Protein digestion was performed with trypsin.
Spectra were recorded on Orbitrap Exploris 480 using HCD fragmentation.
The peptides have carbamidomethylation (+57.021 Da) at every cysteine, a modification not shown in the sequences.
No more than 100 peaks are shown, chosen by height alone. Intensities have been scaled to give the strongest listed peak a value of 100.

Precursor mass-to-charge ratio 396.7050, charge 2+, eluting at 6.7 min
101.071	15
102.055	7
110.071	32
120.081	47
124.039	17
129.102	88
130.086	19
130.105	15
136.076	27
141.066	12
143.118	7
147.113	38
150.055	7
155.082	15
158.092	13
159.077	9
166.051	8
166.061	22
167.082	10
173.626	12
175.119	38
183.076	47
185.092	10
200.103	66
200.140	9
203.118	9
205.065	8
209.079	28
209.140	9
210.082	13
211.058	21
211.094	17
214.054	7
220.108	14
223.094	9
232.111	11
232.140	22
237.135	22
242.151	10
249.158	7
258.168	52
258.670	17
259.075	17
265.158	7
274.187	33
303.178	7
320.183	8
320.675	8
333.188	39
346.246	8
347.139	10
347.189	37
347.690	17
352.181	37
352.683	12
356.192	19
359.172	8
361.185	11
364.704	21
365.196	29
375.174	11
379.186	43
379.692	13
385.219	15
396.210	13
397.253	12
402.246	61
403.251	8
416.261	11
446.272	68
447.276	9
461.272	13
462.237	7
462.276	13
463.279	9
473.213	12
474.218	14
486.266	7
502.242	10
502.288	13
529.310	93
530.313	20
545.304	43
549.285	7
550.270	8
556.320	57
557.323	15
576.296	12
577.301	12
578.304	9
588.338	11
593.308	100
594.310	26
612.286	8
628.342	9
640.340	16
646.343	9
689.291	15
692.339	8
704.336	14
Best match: AQM(+15.99)LTGR
Certainty: 99%
Calculated mass: 791.3960 Da
Bonds covered: 6 of 6
Precursor neutral mass: 791.395 Da
Order taken from the database: none
Fragment ions: 593.308: y5, 529.310: y5-CH4SO, 446.272: y4, 200.103: b2, 183.076: b2-NH3, 333.188: y3, 175.119: y1, 352.181: y6-H2O++, 594.310: y5 iso1, 232.140: y2, 364.704: parent-CH4SO++, 530.313: y5-CH4SO iso1, 101.071: immonium Q, 704.336: y6-NH3, 158.092: y1-NH3, 352.683: y6-H2O++ iso1, 361.185: y6++, 347.139: b3, 447.276: y4 iso1